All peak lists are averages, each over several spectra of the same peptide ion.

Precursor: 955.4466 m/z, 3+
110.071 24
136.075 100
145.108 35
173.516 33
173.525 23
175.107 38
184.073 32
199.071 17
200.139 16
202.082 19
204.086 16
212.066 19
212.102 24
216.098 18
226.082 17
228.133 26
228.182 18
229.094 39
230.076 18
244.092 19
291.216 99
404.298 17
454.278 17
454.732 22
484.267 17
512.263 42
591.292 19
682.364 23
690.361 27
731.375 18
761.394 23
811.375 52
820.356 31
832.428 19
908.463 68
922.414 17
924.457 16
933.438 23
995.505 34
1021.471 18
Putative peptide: (+144.10)-GFYPSDISVEW(+15.99)ESNGQPENNYK(+144.10) (90%)
Modified residues: an iTRAQ 4-plex tag on the N-terminus, oxidation on W11 and an iTRAQ 4-plex tag on K22; Chemical formula: C122[13C]6H182N30[15N]2O43; Calculated mass: 2863.3181 Da; Matched intensity: 55%; Bond coverage: 7 of 21; Residues whose order the peaks leave open: G1-Y3, P4-D6, S8-Q16, P17-E18
Marked peaks: 291.216 is y1 | 454.278 is y2 | 682.364 is y4 | 908.463 is y6 | 454.732 is y6++ | 512.263 is b3 | 811.375 is b6 | 924.457 is b7 | 484.267 is a3 | 184.073 is int SN-H2O | 202.082 is int SN | 216.098 is int EN-CO | 226.082 is int EN-H2O | 229.094 is int NN | 244.092 is int EN | 136.075 is immonium Y | 145.108 is cleaved tag

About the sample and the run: The biological source of the sample is Plasmodium falciparum. The peptide ions were fragmented by HCD.